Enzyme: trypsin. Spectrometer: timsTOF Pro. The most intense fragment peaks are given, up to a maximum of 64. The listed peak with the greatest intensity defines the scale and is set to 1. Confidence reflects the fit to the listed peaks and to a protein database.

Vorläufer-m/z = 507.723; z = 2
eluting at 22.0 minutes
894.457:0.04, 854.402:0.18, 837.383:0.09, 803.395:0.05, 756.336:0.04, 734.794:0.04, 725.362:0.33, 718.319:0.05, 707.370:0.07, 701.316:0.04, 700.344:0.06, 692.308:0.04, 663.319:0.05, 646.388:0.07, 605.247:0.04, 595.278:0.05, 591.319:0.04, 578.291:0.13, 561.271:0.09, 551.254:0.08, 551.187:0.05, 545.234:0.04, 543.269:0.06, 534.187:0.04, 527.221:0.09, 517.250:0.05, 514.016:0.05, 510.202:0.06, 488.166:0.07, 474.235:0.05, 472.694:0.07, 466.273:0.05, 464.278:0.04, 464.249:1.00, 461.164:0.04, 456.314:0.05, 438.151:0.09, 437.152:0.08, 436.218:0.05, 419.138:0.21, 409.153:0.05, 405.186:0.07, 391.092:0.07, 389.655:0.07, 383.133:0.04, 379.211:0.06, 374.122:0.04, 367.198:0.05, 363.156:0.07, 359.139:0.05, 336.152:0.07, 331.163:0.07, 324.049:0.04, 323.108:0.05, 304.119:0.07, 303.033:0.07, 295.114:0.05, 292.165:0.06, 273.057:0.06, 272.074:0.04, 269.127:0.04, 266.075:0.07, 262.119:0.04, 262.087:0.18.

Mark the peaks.
- y3, 367.198
- y4, 464.249
- y5, 578.291
- y6, 725.362
- y7, 854.402
- b3, 437.152
- b4, 551.187
- y2-H2O, 292.165
- y5-NH3, 561.271
- y7-NH3, 837.383
- b2-H2O, 272.074
- b3-H2O, 419.138
- a2, 262.087
- a3, 409.153
- int(FN), 262.119

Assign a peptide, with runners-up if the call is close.
- C(cam)EFNPGYK (99%)

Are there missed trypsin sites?
No.

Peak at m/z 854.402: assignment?
The ion y7 gives the peak at m/z 854.402; it corresponds to the last 7 residues (EFNPGYK), charge 1+.